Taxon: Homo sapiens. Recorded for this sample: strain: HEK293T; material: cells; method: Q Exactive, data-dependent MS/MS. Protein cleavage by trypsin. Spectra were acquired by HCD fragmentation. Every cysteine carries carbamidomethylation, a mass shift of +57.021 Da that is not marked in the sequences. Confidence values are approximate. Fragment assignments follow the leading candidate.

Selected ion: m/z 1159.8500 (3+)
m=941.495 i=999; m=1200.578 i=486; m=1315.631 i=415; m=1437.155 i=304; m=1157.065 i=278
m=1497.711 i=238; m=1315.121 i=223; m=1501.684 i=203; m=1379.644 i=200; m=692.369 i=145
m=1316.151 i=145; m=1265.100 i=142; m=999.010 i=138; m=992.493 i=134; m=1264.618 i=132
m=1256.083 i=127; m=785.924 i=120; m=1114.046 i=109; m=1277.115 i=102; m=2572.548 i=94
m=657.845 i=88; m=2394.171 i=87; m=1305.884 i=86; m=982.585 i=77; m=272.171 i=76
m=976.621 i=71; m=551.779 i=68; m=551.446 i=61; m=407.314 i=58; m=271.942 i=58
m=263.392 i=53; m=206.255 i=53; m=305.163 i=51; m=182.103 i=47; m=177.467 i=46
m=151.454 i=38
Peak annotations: y2 at 272.171, y8 at 982.585, y12^2 at 692.369, y17^2 at 941.495, y18^2 at 999.010, y21^2 at 1157.065, y22^2 at 1200.578, y23^2 at 1264.618, y24^2 at 1315.121, y25^2 at 1379.644, y26^2 at 1437.155, y27^2 at 1501.684, y23-17^2 at 1256.083, y24^2 iso1 at 1315.631
Proposed peptide: DSSGQEDETQSSNDDPSQSVASQDAQEIIRPR isolated at M+1 (prob. 0.90)
Molecular formula: C136H218N44O63
Intensity explained: 66%
Backbone bonds with an ion: 12 of 31
Taxon: Homo sapiens
Stretches of unproven order: D1-Q5, S12-D14, P16-V20, A21-D24, A25-R30, P31-R32